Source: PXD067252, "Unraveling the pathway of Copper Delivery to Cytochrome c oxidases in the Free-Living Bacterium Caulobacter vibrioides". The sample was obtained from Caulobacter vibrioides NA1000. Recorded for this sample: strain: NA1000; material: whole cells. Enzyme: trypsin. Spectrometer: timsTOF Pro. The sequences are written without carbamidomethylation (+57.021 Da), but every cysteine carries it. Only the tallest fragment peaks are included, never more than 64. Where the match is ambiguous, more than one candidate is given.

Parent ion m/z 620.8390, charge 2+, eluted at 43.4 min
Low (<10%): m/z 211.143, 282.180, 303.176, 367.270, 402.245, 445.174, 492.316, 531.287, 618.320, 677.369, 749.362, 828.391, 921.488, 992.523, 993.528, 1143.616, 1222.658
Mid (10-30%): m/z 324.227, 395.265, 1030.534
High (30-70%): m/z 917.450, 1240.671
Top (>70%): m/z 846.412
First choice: PLLAPMSEVAGR, near certain, 99%
Formula: C54H93N15O16S; Explained intensity: 96%; Cleavages seen: 9 of 11; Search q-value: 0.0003; Source protein: Alanine dehydrogenase (CCNA_03689, A0A0H3CC84); Location: 128-139; Protein's organism: Caulobacter vibrioides; Order not shown by the fragments: A10-R12
Matched peaks: 303.176 (y3), 402.245 (y4), 531.287 (y5), 618.320 (y6), 749.362 (y7), 846.412 (y8), 917.450 (y9), 1030.534 (y10), 1143.616 (y11), 211.143 (b2), 324.227 (b3), 395.265 (b4), 492.316 (b5), 367.270 (a4), 1240.671 (precursor), 282.180 (int. LAP), 445.174 (int. PMSE)